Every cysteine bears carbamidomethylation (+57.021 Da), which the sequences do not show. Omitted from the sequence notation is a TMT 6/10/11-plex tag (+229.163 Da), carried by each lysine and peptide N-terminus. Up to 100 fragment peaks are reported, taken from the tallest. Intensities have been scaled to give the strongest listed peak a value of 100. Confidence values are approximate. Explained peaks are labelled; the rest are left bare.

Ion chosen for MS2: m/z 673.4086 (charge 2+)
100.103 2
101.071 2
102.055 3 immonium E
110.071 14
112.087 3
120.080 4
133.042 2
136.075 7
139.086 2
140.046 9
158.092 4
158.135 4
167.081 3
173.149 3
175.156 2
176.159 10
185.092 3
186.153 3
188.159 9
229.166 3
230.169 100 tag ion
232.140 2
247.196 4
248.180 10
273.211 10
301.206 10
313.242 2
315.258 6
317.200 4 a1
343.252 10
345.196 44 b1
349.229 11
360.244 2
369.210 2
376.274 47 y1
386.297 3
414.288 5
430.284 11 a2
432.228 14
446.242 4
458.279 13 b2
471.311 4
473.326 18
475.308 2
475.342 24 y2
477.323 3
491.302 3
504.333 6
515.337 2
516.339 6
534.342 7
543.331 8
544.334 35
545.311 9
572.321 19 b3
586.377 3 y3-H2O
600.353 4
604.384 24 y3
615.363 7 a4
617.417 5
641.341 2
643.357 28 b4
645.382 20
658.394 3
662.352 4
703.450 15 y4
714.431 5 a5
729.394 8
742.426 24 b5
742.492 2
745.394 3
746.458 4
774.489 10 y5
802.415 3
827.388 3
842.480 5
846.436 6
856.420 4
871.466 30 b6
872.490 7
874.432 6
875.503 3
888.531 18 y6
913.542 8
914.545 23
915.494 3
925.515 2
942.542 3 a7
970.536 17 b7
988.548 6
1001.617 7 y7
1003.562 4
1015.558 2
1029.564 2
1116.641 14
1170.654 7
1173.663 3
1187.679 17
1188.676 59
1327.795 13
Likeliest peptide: DINAVEVK - very high
Modified residues: only the fixed ones | Mass error: +0.6 ppm | Order taken from the database: none

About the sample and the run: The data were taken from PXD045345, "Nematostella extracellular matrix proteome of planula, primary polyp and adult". Source organism: Nematostella vectensis. Sample conditions: material: decellularized mesoglea (extracellular matrix). The proteins were cleaved with trypsin. The measurements were made on Q Exactive.